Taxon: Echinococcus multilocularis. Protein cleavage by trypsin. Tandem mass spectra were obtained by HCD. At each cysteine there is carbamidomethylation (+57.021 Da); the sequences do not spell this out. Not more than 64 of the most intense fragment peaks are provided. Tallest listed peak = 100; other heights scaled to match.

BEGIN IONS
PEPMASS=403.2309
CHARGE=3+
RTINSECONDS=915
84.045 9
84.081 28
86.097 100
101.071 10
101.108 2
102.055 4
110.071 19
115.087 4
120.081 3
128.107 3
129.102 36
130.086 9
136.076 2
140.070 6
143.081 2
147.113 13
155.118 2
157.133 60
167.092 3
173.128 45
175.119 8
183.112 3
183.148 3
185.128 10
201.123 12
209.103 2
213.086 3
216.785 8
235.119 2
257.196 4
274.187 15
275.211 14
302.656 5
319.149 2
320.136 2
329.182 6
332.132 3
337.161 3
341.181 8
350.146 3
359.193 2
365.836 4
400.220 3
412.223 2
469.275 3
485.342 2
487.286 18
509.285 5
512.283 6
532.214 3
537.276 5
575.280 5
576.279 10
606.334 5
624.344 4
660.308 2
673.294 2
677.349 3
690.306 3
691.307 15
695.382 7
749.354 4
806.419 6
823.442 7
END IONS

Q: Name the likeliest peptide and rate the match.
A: ALSIQAHPDKK
Confidence: secure, 99%

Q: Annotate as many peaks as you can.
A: [(86.097, "imm L/I"), (157.133, "a2"), (173.128, "int(LS-CO)"), (129.102, "y1-H2O"), (84.081, "imm K-NH3"), (110.071, "imm H"), (487.286, "y4"), (147.113, "y1"), (201.123, "int(LS)"), (185.128, "b2"), (101.071, "imm Q"), (84.045, "imm Q-NH3"), (130.086, "y1-NH3"), (341.181, "int(PDK)"), (695.382, "y6"), (823.442, "y7"), (512.283, "y9 2+"), (806.419, "y7-NH3"), (329.182, "int(SIQ)"), (606.334, "y5-H2O"), (624.344, "y5"), (257.196, "y2-H2O"), (183.112, "int(LS-H2O)"), (337.161, "int(QAH)"), (213.086, "int(PD)"), (350.146, "int(HPD)"), (469.275, "y4-H2O"), (400.220, "int(SIQA)"), (101.108, "imm K"), (235.119, "int(HP)"), (209.103, "int(AH)"), (412.223, "y7 2+")]

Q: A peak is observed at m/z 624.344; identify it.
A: At m/z 624.344: y5, corresponding to the last 5 residues (HPDKK), charge 1+.

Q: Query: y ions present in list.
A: y1, y4, y5, y6, y7 and y9.

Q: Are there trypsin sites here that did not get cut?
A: 1 missed: after K10.